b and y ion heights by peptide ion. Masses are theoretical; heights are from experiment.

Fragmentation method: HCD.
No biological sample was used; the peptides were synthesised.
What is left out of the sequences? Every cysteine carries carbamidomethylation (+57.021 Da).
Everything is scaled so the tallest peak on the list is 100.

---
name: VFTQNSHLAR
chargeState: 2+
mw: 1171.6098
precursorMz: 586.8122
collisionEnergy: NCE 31
peak_list:
  - mz: 175.119
    intensity: 17
    label: "y1"
  - mz: 246.156
    intensity: 19
    label: "y2"
  - mz: 247.144
    intensity: 36
    label: "b2"
  - mz: 348.192
    intensity: 8
    label: "b3"
  - mz: 349.191
    intensity: 2
    label: "y6++"
  - mz: 359.240
    intensity: 12
    label: "y3"
  - mz: 413.220
    intensity: 8
    label: "y7++"
  - mz: 463.744
    intensity: 72
    label: "y8++"
  - mz: 464.238
    intensity: 14
    label: "b8++"
  - mz: 496.299
    intensity: 18
    label: "y4"
  - mz: 537.278
    intensity: 47
    label: "y9++"
  - mz: 583.331
    intensity: 25
    label: "y5"
  - mz: 590.293
    intensity: 2
    label: "b5"
  - mz: 677.325
    intensity: 2
    label: "b6"
  - mz: 697.374
    intensity: 58
    label: "y6"
  - mz: 825.433
    intensity: 39
    label: "y7"
  - mz: 926.480
    intensity: 100
    label: "y8"
  - mz: 927.468
    intensity: 26
    label: "b8"
  - mz: 998.505
    intensity: 2
    label: "b9"
  - mz: 1073.549
    intensity: 13
    label: "y9"

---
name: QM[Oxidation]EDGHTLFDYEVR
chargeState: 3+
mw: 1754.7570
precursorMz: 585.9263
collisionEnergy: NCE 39
peak_list:
  - mz: 175.119
    intensity: 66
    label: "y1"
  - mz: 274.187
    intensity: 88
    label: "y2"
  - mz: 357.629
    intensity: 2
    label: "b6++"
  - mz: 403.230
    intensity: 16
    label: "y3"
  - mz: 566.293
    intensity: 100
    label: "y4"
  - mz: 590.293
    intensity: 3
    label: "y9++"
  - mz: 681.320
    intensity: 61
    label: "y5"
  - mz: 828.389
    intensity: 80
    label: "y6"
  - mz: 941.473
    intensity: 37
    label: "y7"
  - mz: 1042.520
    intensity: 34
    label: "y8"

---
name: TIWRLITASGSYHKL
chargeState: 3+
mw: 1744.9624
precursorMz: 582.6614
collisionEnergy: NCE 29
peak_list:
  - mz: 132.102
    intensity: 22
    label: "y1"
  - mz: 215.139
    intensity: 35
    label: "b2"
  - mz: 260.197
    intensity: 16
    label: "y2"
  - mz: 335.705
    intensity: 7
    label: "b5++"
  - mz: 352.690
    intensity: 5
    label: "y6++"
  - mz: 392.247
    intensity: 4
    label: "b6++"
  - mz: 396.206
    intensity: 23
    label: "y7++"
  - mz: 397.256
    intensity: 7
    label: "y3"
  - mz: 431.725
    intensity: 13
    label: "y8++"
  - mz: 442.771
    intensity: 5
    label: "b7++"
  - mz: 482.248
    intensity: 8
    label: "y9++"
  - mz: 550.317
    intensity: 5
    label: "b10++"
  - mz: 557.319
    intensity: 6
    label: "b4"
  - mz: 560.319
    intensity: 6
    label: "y4"
  - mz: 647.351
    intensity: 5
    label: "y5"
  - mz: 670.404
    intensity: 33
    label: "b5"
  - mz: 673.383
    intensity: 5
    label: "y12++"
  - mz: 704.373
    intensity: 20
    label: "y6"
  - mz: 766.423
    intensity: 100
    label: "y13++"
  - mz: 783.488
    intensity: 19
    label: "b6"
  - mz: 791.405
    intensity: 36
    label: "y7"
  - mz: 862.442
    intensity: 23
    label: "y8"
  - mz: 884.535
    intensity: 11
    label: "b7"
  - mz: 955.572
    intensity: 9
    label: "b8"
  - mz: 963.489
    intensity: 23
    label: "y9"

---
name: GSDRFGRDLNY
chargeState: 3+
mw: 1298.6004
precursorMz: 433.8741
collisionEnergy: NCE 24
peak_list:
  - mz: 145.061
    intensity: 2
    label: "b2"
  - mz: 182.081
    intensity: 14
    label: "y1"
  - mz: 208.598
    intensity: 1
    label: "b4++"
  - mz: 282.132
    intensity: 1
    label: "b5++"
  - mz: 296.124
    intensity: 1
    label: "y2"
  - mz: 388.694
    intensity: 1
    label: "b7++"
  - mz: 416.189
    intensity: 1
    label: "b4"
  - mz: 446.207
    intensity: 6
    label: "b8++"
  - mz: 502.749
    intensity: 12
    label: "b9++"
  - mz: 520.767
    intensity: 1
    label: "y8++"
  - mz: 559.771
    intensity: 100
    label: "b10++"
  - mz: 578.281
    intensity: 4
    label: "y9++"
  - mz: 621.797
    intensity: 1
    label: "y10++"
  - mz: 737.358
    intensity: 1
    label: "y6"

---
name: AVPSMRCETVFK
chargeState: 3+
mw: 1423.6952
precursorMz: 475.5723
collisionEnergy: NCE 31
peak_list:
  - mz: 147.113
    intensity: 19
    label: "y1"
  - mz: 171.113
    intensity: 18
    label: "b2"
  - mz: 197.128
    intensity: 1
    label: "y3++"
  - mz: 294.181
    intensity: 24
    label: "y2"
  - mz: 393.250
    intensity: 2
    label: "y3"
  - mz: 470.239
    intensity: 1
    label: "y7++"
  - mz: 494.297
    intensity: 3
    label: "y4"
  - mz: 535.760
    intensity: 10
    label: "y8++"
  - mz: 579.276
    intensity: 44
    label: "y9++"
  - mz: 623.340
    intensity: 1
    label: "y5"
  - mz: 627.802
    intensity: 100
    label: "y10++"
  - mz: 677.336
    intensity: 1
    label: "y11++"
  - mz: 783.371
    intensity: 1
    label: "y6"
  - mz: 939.472
    intensity: 1
    label: "y7"
  - mz: 1157.544
    intensity: 2
    label: "y9"

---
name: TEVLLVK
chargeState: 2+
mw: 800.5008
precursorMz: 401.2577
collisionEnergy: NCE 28
peak_list:
  - mz: 147.113
    intensity: 28
    label: "y1"
  - mz: 231.098
    intensity: 61
    label: "b2"
  - mz: 246.181
    intensity: 21
    label: "y2"
  - mz: 330.166
    intensity: 11
    label: "b3"
  - mz: 359.265
    intensity: 15
    label: "y3"
  - mz: 443.250
    intensity: 6
    label: "b4"
  - mz: 472.349
    intensity: 22
    label: "y4"
  - mz: 571.418
    intensity: 100
    label: "y5"
  - mz: 700.460
    intensity: 29
    label: "y6"

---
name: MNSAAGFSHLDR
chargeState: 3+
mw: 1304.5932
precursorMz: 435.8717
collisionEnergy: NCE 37
peak_list:
  - mz: 175.119
    intensity: 100
    label: "y1"
  - mz: 246.091
    intensity: 18
    label: "b2"
  - mz: 270.648
    intensity: 39
    label: "y4++"
  - mz: 290.146
    intensity: 25
    label: "y2"
  - mz: 314.164
    intensity: 30
    label: "y5++"
  - mz: 333.123
    intensity: 4
    label: "b3"
  - mz: 387.698
    intensity: 13
    label: "y6++"
  - mz: 403.230
    intensity: 56
    label: "y3"
  - mz: 416.209
    intensity: 24
    label: "y7++"
  - mz: 451.728
    intensity: 18
    label: "y8++"
  - mz: 487.246
    intensity: 2
    label: "y9++"
  - mz: 540.289
    intensity: 46
    label: "y4"
  - mz: 627.321
    intensity: 83
    label: "y5"
  - mz: 774.389
    intensity: 19
    label: "y6"
  - mz: 831.411
    intensity: 58
    label: "y7"
  - mz: 902.448
    intensity: 39
    label: "y8"
  - mz: 973.485
    intensity: 10
    label: "y9"
  - mz: 1060.517
    intensity: 1
    label: "y10"

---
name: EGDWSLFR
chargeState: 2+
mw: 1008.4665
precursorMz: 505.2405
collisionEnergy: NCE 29
peak_list:
  - mz: 175.119
    intensity: 13
    label: "y1"
  - mz: 187.071
    intensity: 1
    label: "b2"
  - mz: 322.187
    intensity: 35
    label: "y2"
  - mz: 354.695
    intensity: 3
    label: "y5++"
  - mz: 435.271
    intensity: 36
    label: "y3"
  - mz: 522.303
    intensity: 100
    label: "y4"
  - mz: 708.383
    intensity: 23
    label: "y5"
  - mz: 823.410
    intensity: 9
    label: "y6"
  - mz: 880.431
    intensity: 6
    label: "y7"